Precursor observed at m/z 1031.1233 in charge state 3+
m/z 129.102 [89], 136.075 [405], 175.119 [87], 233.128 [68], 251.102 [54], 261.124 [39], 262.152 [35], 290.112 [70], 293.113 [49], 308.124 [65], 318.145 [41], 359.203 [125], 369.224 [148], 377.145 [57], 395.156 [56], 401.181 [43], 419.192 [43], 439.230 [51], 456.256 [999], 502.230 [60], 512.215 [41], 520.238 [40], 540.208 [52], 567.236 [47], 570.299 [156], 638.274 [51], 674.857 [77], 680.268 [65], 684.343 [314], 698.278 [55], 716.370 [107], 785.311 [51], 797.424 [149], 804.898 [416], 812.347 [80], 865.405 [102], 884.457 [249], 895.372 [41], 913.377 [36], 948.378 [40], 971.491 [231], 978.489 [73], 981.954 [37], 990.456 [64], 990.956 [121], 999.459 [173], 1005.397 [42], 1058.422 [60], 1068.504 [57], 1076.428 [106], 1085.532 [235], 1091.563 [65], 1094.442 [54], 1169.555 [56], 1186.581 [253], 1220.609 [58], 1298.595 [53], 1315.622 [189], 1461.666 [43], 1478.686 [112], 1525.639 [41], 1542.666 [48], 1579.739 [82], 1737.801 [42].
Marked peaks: {"imm Y": 136.075, "y1": 175.119, "internal PY-28": 233.128, "internal SY": 251.102, "internal PY": 261.124, "y2": 262.152, "b3-18": 290.112, "internal YE": 293.113, "b3": 308.124, "internal PYG": 318.145, "y3": 359.203, "b4-18": 377.145, "b4": 395.156, "internal PYGT": 419.192, "y4-17": 439.230, "y4": 456.256, "internal PYGTT": 520.238, "b5-18": 540.208, "y5": 570.299, "y6": 684.343, "b7-18": 698.278, "b8-18": 785.311, "y7": 797.424, "y8": 884.457, "b9-18": 948.378, "y9": 971.491, "y18-18^2+": 990.456, "y18-17^2+": 990.956, "y18^2+": 999.459, "b10-18": 1005.397, "y10-17": 1068.504, "b11-18": 1076.428, "y10": 1085.532, "b11": 1094.442, "y11-17": 1169.555, "y11": 1186.581, "y12-17": 1298.595, "y12": 1315.622, "y13-17": 1461.666, "y13": 1478.686, "y14": 1579.739, "y16": 1737.801}
Possible identities:
1. GSYSYGTSYGAPYGTTYETNSSINNPPSR | secure, 99%
Formula: C134H191N35O50 | Calculated mass: 3090.3479 Da | Precursor mass error: +0.1 ppm | Backbone bonds with an ion: 18 of 28 | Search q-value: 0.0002 | From protein: Oleosin (GLYMA_06G078700, K7KTR9) | Protein's organism: Glycine max | Observed mass: 3090.348 Da

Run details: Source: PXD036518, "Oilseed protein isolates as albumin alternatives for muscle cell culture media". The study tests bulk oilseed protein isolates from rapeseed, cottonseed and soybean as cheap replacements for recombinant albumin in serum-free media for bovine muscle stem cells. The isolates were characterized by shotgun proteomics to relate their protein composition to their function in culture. Proteins were cut into peptides with trypsin. Instrument used: Orbitrap Exploris 480. Fragmentation used: HCD.